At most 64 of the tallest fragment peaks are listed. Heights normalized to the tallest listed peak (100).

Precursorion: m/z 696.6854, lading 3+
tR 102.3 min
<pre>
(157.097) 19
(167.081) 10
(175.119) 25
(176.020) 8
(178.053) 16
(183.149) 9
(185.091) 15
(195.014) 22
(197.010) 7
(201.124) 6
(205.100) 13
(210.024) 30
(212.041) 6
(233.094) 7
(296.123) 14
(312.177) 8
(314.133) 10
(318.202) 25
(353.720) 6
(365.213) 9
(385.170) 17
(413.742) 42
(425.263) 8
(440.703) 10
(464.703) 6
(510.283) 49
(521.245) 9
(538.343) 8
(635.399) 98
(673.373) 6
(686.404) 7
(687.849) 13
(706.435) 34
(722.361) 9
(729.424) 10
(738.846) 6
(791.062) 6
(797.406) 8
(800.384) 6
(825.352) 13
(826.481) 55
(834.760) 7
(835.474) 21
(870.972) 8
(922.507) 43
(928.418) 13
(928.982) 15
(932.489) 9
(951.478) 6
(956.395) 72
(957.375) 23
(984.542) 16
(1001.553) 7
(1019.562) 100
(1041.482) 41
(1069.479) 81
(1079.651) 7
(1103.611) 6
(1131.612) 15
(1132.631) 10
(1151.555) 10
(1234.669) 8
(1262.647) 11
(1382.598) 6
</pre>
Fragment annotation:
  175.119 y1 +R
  312.177 y2 +H
  425.263 y3 +L
  538.343 y4 +L
  635.399 y5 +P
  318.202 y5++
  706.435 y6 +A
  353.720 y6++
  835.474 y7 +E
  922.507 y8 +S
  1019.562 y9 +P
  510.283 y9++
  1132.631 y10 +I
  870.972 y15++
  233.094 b2 +TM
  825.352 b7
  956.395 b8 +M
  1069.479 b9 +I
  1382.598 b12 +PSE
  1001.553 y9-H2O
  205.100 a2
  1041.482 a9
  157.097 internal-PS-CO
  167.081 internal-PS-H2O
  185.091 internal-PS
  296.123 internal-PSE-H2O
  314.133 internal-PSE
  385.170 internal-PSEA
Top hit: TMDYRGTMIPSEAPLLHR
Probability: 0.99
PTMs: none
Calculated monoisotopic mass: 2087.0292 Da
Precursor error: +2.5 ppm
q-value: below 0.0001
Taxon: Homo sapiens
Residues the ladder does not order: T1-M2, Y4-T7
Probably co-isolated: VALRTLGDTGFMPPDKITR, 3+, precursor 696.71. Ions: y6 729.424, b8 826.481, b10 984.542, b11 1131.612, b12 1262.647

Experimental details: Organisms in this study: Homo sapiens and Mus musculus. Cleaved with trypsin. The experiment used Q Exactive as its mass spectrometer.